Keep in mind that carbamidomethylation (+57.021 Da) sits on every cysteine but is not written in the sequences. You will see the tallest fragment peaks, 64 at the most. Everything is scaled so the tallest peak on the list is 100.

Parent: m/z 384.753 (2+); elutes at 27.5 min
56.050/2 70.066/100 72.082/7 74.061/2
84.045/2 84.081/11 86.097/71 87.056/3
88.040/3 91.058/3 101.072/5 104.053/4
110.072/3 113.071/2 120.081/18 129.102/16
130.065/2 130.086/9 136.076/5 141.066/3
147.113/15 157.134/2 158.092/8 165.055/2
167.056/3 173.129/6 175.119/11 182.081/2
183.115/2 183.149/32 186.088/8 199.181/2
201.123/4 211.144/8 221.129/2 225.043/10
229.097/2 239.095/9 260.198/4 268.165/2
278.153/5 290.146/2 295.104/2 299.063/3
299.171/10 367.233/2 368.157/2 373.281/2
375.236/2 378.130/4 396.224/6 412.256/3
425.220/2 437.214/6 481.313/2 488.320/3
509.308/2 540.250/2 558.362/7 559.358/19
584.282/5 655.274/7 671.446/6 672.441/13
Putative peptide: IPANLLK 55%; else PLAGGLLK 15%
Another sequence also explains some of the peaks.
Observed mass: 767.491 Da
Ions assigned for the first candidate:
P immonium: 70.066
L/I immonium: 86.097
a2: 183.149
y1-H2O: 129.102
y1: 147.113
K-NH3 immonium: 84.081
int(ANL): 299.171
y1-NH3: 130.086
int(AN-CO): 158.092
int(AN): 186.088
b2: 211.144
y5: 558.362
b4: 396.224
y2: 260.198
N immonium: 87.056
int(ANLL): 412.256
b5: 509.308
a5: 481.313
y3: 373.281

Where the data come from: Digest: trypsin. MS/MS fragmentation: HCD.